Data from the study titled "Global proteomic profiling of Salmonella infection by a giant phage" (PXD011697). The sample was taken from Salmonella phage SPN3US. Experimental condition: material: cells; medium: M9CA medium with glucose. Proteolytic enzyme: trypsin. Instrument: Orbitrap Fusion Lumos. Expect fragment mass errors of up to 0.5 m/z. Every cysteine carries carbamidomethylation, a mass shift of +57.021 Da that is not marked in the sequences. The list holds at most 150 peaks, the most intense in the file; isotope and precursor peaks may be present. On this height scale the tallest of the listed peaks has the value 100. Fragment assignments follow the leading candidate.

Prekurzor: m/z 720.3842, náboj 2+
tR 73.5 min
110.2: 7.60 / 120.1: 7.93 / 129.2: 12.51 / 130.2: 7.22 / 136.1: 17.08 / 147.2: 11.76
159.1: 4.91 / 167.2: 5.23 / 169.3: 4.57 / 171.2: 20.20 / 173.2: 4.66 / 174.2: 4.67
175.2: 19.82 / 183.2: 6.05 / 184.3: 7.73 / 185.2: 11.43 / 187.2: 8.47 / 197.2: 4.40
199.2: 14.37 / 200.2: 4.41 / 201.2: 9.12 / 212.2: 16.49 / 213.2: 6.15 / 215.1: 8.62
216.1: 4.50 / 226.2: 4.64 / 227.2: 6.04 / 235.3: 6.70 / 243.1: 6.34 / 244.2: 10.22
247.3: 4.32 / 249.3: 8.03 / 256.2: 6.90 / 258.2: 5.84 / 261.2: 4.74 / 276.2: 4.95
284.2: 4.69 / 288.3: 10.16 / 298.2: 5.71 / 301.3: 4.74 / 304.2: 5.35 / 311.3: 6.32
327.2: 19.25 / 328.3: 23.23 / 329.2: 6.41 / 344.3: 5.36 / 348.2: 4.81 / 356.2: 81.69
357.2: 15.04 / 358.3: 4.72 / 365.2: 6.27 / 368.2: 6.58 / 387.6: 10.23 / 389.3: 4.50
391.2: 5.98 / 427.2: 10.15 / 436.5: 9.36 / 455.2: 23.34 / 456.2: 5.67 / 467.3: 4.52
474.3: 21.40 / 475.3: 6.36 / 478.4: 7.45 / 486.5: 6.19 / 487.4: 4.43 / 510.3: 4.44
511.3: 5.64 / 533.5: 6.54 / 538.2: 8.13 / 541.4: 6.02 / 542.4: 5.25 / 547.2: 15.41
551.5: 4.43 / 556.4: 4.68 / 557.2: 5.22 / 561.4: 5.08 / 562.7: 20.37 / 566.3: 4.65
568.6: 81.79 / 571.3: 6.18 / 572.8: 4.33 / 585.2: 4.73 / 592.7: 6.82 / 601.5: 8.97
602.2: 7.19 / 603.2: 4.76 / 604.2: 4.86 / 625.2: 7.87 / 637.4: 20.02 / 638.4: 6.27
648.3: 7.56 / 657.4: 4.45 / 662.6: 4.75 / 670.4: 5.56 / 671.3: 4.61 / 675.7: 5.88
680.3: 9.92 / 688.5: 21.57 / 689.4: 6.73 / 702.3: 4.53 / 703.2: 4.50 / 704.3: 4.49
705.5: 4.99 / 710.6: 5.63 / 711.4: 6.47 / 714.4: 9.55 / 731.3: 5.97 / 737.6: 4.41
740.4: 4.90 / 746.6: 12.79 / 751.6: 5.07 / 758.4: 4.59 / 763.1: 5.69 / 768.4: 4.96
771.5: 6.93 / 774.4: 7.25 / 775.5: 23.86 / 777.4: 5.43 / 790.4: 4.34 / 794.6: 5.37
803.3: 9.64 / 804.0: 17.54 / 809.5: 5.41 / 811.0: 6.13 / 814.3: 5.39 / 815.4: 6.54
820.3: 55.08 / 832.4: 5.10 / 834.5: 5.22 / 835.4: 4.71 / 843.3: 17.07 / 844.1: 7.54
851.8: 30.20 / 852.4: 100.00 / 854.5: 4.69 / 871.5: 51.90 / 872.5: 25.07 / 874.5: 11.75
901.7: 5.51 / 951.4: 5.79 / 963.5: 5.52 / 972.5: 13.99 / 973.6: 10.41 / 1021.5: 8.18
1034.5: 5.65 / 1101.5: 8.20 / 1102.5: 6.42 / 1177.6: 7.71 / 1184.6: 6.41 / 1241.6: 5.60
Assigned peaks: 147.2: y1 +K, 365.2: y2 +W[Dioxidation], 478.4: y3 +L, 688.5: y5 +PL, 775.5: y6 +S, 874.5: y7 +V, 1021.5: y8 +M[Oxidation], 1184.6: y9 +Y, 1241.6: y10 +G, 199.2: b2 +VV, 256.2: b3 +G, 566.3: b5 +YM[Oxidation], 129.2: y1-H2O, 348.2: y2-NH3, 171.2: a2, 538.2: a5, 136.1: Y immonium, 689.4: y5 13C
Peptide candidates:
1. VVGYM[Oxidation]VSPLLW[Dioxidation]K: uncertain, 40%
2. another sequence or form: uncertain, 60%